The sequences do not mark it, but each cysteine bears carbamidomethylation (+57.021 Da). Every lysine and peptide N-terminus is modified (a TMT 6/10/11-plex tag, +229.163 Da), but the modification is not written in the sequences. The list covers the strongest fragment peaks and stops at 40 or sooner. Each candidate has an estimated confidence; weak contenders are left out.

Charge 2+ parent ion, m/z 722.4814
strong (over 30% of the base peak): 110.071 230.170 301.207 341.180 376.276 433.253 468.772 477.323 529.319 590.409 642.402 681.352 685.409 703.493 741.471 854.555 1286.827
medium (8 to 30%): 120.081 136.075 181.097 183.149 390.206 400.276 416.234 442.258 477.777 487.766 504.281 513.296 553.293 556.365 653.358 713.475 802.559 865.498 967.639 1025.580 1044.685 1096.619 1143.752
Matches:
- AVELVLLTK (confidence 99%)
PTMs: only the fixed ones; Elemental formula: C62[13C]8H124N12[15N]2O17; Monoisotopic mass: 1442.9478 Da; Explained intensity: 45%; Bonds covered: 8 of 8; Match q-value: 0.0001; Protein match: Albumin domain-containing protein (LOC101095098, A0ABI7XF01); Location: 240-248; Measured neutral mass: 1442.948 Da
Peak labels: [(230.170, "intact tag"), (376.276, "y1"), (741.471, "b5"), (642.402, "b4"), (529.319, "b3"), (703.493, "y4"), (854.555, "b6"), (301.207, "b1"), (477.323, "y2"), (590.409, "y3"), (400.276, "b2"), (802.559, "y5"), (1044.685, "y7"), (713.475, "parent-H2O++"), (967.639, "b7"), (1143.752, "y8")]

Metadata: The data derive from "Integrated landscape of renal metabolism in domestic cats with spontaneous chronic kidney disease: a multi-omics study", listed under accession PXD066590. Organism of origin: Felis catus. Sample details: material: kidney medulla. Proteolysis was carried out with trypsin. Measured on Orbitrap Fusion Lumos.